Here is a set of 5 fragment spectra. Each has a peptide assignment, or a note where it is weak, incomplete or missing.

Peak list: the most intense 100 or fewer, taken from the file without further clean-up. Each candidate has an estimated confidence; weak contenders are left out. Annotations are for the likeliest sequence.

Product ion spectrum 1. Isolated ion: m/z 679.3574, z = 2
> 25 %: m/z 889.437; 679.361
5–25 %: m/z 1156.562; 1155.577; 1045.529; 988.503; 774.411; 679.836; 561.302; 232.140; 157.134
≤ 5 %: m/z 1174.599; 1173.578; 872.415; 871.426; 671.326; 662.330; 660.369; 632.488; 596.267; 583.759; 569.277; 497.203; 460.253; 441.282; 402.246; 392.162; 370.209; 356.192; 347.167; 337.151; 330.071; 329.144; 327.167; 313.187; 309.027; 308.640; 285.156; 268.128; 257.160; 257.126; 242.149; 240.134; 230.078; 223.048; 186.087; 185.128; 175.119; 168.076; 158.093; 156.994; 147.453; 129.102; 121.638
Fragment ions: a2 (157.134), y1-NH3 (158.093), y1 (175.119), b2 (185.128), internal QG (186.087), internal N[+0.9840]N (230.078), y2 (232.140), internal IQ (242.149), internal QGV (285.156), b3 (313.187), internal VN[+0.9840]N (329.144), y3 (347.167), b4 (370.209), y4 (460.253), y5 (561.302), y6 (660.369), p++ (679.361), y7 (774.411), y8-H2O (871.426), y8-NH3 (872.415), y8 (889.437), y9 (988.503), y10 (1045.529), y11-H2O (1155.577), y11-NH3 (1156.562), y11 (1173.578)
Proposed sequence: AIQGVN[+0.9840]NVTLDGR
Estimated probability: 98%
Modifications: deamidation on N6
Molecular formula: C56H96N18O21
Precursor error: +0.4 ppm
Intensity explained: 89%
Backbone bonds with an ion: 11 of 12
Order taken from the database: A1-I2

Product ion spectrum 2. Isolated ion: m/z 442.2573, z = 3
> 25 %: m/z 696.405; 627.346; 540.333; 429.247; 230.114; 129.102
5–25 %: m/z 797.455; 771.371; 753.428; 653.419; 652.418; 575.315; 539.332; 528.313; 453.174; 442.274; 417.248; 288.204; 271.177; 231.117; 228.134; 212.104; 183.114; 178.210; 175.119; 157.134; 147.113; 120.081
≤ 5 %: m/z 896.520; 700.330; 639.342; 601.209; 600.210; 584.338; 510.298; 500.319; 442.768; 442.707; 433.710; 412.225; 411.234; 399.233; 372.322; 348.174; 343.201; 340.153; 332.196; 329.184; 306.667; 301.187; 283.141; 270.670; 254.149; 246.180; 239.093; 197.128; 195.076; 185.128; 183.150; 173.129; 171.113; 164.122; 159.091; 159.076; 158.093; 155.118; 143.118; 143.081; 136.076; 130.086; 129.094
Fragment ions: y1-NH3 (158.093), y1 (175.119), b2-NH3 (183.114), internal AAS-H2O (212.104), internal AAS (230.114), internal AAS isotope (231.117), b3-NH3 (254.149), b3 (271.177), y2 (288.204), b7-NH3++ (306.667), internal ASAV (329.184), y7++ (399.233), b5-H2O (411.234), b5-NH3 (412.225), y3 (417.248), b5 (429.247), a6 (500.319), b6 (528.313), y6 (696.405), y7 (797.455), y8 (896.520)
Proposed sequence: KAASAVTPT[-18.0106]VELR
Estimated probability: 85%
Modifications: dehydration on T9
Molecular formula: C58H101N17O18
Precursor error: -0.7 ppm
Intensity explained: 46%
Backbone bonds with an ion: 7 of 12
Order taken from the database: K1-A3, S4-A5, P8-V10

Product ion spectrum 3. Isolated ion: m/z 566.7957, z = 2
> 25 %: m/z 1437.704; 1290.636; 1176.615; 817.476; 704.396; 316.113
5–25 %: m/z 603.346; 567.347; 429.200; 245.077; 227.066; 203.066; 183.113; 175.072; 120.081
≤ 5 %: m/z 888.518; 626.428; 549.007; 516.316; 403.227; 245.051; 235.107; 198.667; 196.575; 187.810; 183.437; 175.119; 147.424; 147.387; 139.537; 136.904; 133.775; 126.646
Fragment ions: y1 (175.119), b2-H2O (227.066), b2 (245.077), b3 (316.113), y3 (403.227), b4 (429.200), y4 (516.316), y5 (603.346), y6 (704.396), y7 (817.476), y8 (888.518)
Proposed sequence: [+27.9949]-SEALTSLVER
Estimated probability: 90%
Modifications: formylation on the N-terminus
Molecular formula: C47H81N13O19
Precursor error: -0.3 ppm
Intensity explained: 41%
Backbone bonds with an ion: 7 of 9
Order taken from the database: S1-E2, V8-E9

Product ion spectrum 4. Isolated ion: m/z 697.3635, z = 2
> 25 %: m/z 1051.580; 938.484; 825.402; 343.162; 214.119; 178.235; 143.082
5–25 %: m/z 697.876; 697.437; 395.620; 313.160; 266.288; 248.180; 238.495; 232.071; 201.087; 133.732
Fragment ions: b1 (143.082), internal AE (201.087), b2 (214.119), b3 (343.162), y7 (825.402), y8 (938.484)
Proposed sequence: [+43.0058]-VAEIIDVYETAK
Estimated probability: 35%

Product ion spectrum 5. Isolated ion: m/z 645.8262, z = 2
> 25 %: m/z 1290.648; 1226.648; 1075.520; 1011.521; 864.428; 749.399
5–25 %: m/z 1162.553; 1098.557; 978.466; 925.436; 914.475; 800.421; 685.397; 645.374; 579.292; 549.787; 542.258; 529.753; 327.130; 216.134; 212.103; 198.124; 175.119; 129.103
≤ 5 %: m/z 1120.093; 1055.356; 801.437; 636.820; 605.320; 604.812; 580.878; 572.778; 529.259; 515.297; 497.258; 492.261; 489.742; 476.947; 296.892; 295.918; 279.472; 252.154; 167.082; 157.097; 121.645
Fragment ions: y1 (175.119), b2-H2O (198.124), internal PN (212.103), b2 (216.134), internal PNN[+0.9840] (327.130), y9++ (489.742), y4 (492.261), y5-CH4SO (515.297), y10-H2O++ (529.259), y10-NH3++ (529.753), b5 (542.258), y11-H2O++ (572.778), y5 (579.292), p-H2O++ (636.820), y7-CH4SO (685.397), y7 (749.399), y8-CH4SO (800.421), y8 (864.428), y9-CH4SO (914.475), y9 (978.466), y10-CH4SO (1011.521), y10 (1075.520), y11-CH4SO (1098.557), y11 (1162.553), p (1290.648)
Proposed sequence: KSPNN[+0.9840]GISM[+15.9949]AVR
Estimated probability: 99%
Modifications: deamidation on N5 and oxidation on M9
Molecular formula: C52H91N17O19S
Precursor error: -1.5 ppm
Intensity explained: 81%
Backbone bonds with an ion: 8 of 11
Order taken from the database: G6-I7, M9-V11

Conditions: Species listed for the study: Spodoptera frugiperda and Trichoplusia ni. The enzyme used for digestion was trypsin. Processing: isotope clusters collapsed and converted to charge 1; other peaks left as measured.